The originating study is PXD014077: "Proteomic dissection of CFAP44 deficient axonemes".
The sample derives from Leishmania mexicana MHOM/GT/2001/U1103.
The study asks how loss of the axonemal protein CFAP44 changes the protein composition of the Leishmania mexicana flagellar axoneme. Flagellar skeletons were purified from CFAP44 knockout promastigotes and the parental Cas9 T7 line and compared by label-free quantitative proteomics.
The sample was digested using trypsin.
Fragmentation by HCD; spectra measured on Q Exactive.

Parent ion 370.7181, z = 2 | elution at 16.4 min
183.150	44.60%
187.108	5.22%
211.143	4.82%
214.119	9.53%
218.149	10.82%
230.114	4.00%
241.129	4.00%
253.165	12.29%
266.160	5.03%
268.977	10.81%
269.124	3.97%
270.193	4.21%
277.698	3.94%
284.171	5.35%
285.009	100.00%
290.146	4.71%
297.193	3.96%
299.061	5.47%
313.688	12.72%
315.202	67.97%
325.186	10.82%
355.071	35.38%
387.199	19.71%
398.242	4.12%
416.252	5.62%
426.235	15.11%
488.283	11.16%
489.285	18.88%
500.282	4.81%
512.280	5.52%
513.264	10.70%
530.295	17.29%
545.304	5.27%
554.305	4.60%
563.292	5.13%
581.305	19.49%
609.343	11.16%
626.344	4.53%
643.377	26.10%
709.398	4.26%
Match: PINTPAK (high, 99%)
PTMs: none
Calculated monoisotopic mass: 739.4228 Da
Precursor error: -1.6 ppm
Share of listed intensity explained: 41%
Bond coverage: 5 of 6
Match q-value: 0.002
Measured neutral mass: 739.422 Da
Stretches of unproven order: A6-K7
What each peak is:
mz,ion
183.150,a2
211.143,b2
218.149,y2
297.193,a3
315.202,y3
325.186,b3
398.242,y4-H2O
416.252,y4
426.235,b4
512.280,y5-H2O
513.264,y5-NH3
530.295,y5
626.344,y6-NH3
643.377,y6